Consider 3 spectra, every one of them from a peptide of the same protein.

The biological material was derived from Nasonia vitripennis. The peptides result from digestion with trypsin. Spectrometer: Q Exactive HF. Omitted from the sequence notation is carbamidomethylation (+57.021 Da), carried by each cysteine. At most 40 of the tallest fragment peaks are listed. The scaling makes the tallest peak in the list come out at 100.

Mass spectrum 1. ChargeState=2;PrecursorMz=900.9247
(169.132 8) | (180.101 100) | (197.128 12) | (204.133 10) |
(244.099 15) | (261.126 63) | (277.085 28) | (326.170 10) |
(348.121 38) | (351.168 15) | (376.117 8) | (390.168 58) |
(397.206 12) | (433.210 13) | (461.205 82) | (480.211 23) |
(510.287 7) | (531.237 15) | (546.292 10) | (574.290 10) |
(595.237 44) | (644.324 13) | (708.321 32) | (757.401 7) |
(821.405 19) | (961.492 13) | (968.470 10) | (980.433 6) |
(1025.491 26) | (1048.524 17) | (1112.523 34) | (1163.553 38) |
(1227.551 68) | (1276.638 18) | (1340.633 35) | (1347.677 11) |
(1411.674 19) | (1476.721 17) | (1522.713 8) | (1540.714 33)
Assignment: IM(+15.99)EAIDSGFIIDEM(+15.99)GK
Estimated confidence: 0.99
Peak assignments:
204.133  y2
351.168  y3
480.211  y4
595.237  y5
708.321  y6
821.405  y7
968.470  y8
1025.491  y9
1112.523  y10
1227.551  y11
1340.633  y12
1411.674  y13
1540.714  y14
261.126  b2
390.168  b3
461.205  b4
574.290  b5
980.433  b9
531.237  y5-CH4SO
644.324  y6-CH4SO
757.401  y7-CH4SO
961.492  y9-CH4SO
1048.524  y10-CH4SO
1163.553  y11-CH4SO
1276.638  y12-CH4SO
1347.677  y13-CH4SO
1476.721  y14-CH4SO
1522.713  y14-H2O
197.128  b2-CH4SO
326.170  b3-CH4SO
397.206  b4-CH4SO
510.287  b5-CH4SO
433.210  a4
546.292  a5
277.085  internal M(+15.99)E
348.121  internal M(+15.99)EA

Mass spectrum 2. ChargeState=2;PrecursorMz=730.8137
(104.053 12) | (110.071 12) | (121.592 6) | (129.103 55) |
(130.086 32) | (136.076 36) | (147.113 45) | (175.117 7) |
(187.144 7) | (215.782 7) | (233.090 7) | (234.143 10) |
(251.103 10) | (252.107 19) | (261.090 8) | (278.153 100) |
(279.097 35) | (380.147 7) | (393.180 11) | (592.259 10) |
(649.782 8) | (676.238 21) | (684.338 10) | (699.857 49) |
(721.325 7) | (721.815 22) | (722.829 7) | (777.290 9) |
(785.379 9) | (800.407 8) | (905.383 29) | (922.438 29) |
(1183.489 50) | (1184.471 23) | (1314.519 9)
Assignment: YDMEHTKYDMK
Estimated confidence: 0.99
Peak assignments:
147.113  y1
278.153  y2
393.180  y3
684.338  y5
785.379  y6
922.438  y7
279.097  b2
676.238  b5
777.290  b6
905.383  b7
1314.519  b10
129.103  y1-H2O
130.086  y1-NH3
261.090  b2-H2O
380.147  b6-H2O++
251.103  a2
721.815  precursor-H2O++
104.053  imm. M
110.071  imm. H
136.076  imm. Y

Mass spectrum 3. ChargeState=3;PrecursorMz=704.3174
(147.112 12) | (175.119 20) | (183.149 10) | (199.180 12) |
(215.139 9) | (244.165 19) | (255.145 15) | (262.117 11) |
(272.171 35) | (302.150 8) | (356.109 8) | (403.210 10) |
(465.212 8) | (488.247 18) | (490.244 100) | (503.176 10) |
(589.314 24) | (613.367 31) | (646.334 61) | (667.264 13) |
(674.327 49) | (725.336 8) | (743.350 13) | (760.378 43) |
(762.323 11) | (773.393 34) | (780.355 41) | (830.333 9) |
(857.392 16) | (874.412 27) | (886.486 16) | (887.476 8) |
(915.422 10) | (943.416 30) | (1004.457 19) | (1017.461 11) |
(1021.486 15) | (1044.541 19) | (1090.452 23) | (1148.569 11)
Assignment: LPGFYSDYM(+15.99)FNNGVSMPR
Estimated confidence: 0.99
Peak assignments:
175.119  y1
272.171  y2
403.210  y3
490.244  y4
589.314  y5
646.334  y6
760.378  y7
874.412  y8
1021.486  y9
780.355  b7
943.416  b8
1090.452  b9
255.145  y2-NH3
743.350  y7-NH3
857.392  y8-NH3
1004.457  y9-NH3
183.149  a2
915.422  a8
262.117  internal FN
302.150  internal PGF
465.212  internal PGFY

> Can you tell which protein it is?
Uncharacterized protein (A0A7M7TCF4).

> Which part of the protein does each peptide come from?
YDMEHTKYDMK (25-35), LPGFYSDYMFNNGVSMPR (312-329), IMEAIDSGFIIDEMGK (354-369).

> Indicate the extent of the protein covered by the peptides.
45 out of 782 residues (6%).